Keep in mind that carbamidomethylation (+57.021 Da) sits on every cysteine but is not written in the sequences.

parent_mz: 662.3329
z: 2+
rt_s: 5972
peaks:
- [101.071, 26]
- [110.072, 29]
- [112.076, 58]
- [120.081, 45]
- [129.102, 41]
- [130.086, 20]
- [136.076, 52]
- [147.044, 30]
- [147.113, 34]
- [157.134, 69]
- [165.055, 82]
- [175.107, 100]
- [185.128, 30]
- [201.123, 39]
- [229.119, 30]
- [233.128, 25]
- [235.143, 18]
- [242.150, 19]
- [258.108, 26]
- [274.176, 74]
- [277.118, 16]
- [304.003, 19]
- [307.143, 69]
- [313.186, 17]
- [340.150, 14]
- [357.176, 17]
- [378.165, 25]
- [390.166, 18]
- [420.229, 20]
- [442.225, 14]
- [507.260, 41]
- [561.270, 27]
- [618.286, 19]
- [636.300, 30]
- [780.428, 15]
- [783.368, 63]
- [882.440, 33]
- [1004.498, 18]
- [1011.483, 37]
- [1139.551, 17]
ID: ALQEVFESLCK
Confidence: 99%
Elemental formula: C58H94N14O19S
Theoretical neutral mass: 1322.6540 Da
Precursor mass error: -2.1 ppm
Bond coverage: 9 of 10
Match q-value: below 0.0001
Taxon: Helicobacter cinaedi
Measured neutral mass: 1322.651 Da
Residues the ladder does not order: A1-L2
What each peak is: 307.143 is y2, 157.134 is a2, 783.368 is y6, 120.081 is immonium F, 129.102 is y1-H2O, 507.260 is y4, 201.123 is int. SL, 1011.483 is y8, 147.113 is y1, 882.440 is y7, 636.300 is y5, 185.128 is b2, 229.119 is int. EV, 561.270 is y9-H2O²⁺, 258.108 is int. QE, 101.071 is immonium Q, 130.086 is y1-NH3, 420.229 is y3, 242.150 is int. LQ, 618.286 is y5-H2O, 313.186 is b3, 1139.551 is y9, 357.176 is int. QEV, 277.118 is int. FE, 442.225 is b4

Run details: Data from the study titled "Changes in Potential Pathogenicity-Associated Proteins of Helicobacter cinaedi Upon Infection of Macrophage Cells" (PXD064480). The sample was obtained from Helicobacter cinaedi CCUG 18818 = ATCC BAA-847. Recorded for this sample: strain: ATCC BAA-847. Proteolytic enzyme: trypsin. MS/MS acquired on Q Exactive HF.